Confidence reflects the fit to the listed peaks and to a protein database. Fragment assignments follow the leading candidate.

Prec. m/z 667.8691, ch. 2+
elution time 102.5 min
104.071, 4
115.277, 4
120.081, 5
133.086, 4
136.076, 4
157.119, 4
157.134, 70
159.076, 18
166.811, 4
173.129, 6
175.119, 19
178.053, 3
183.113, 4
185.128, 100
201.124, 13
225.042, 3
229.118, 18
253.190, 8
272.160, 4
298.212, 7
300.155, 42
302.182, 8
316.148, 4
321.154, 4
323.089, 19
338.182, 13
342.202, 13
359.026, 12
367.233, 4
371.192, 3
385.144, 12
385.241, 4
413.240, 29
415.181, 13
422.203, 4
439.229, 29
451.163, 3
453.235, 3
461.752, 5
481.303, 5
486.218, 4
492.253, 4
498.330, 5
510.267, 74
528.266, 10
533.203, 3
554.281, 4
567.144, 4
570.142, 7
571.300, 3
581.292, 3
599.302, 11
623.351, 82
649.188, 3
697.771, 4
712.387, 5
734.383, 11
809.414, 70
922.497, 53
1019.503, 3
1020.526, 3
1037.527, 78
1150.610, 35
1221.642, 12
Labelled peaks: 175.119 y1 +R, 338.182 y2 +Y, 439.229 y3 +T, 510.267 y4 +A, 623.351 y5 +I, 809.414 y6 +E(+57.02), 922.497 y7 +I, 461.752 y7++, 1037.527 y8 +D, 1150.610 y9 +L, 1221.642 y10 +A, 185.128 b2 +LA, 298.212 b3 +L, 413.240 b4 +D, 712.387 b6 +IE(+57.02), 321.154 y2-NH3, 422.203 y3-NH3, 492.253 y4-H2O, 453.235 y7-NH3++, 157.134 a2, 201.124 LD-CO internal, 229.118 LD internal, 272.160 IE(+57.02)-CO internal, 300.155 IE(+57.02) internal, 342.202 LDI internal, 371.192 E(+57.02)IA internal, 415.181 DIE(+57.02) internal, 528.266 LDIE(+57.02) internal, 136.076 imm. Y
Suggested sequence: LALDIE(+57.02)IATYR
Confidence in the match: 45%
Close rivals: LALDLE(+57.02)IATYR 45%

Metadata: The specimen is from Homo sapiens. Sample conditions: material: CD4+ T helper cells (TH0 culture); treatment: no UV crosslinking; extract: oligo-dT RNA interactome capture eluate, RNase treated. The protease used was trypsin. MS instrument: Q Exactive HF | fragmentation: HCD.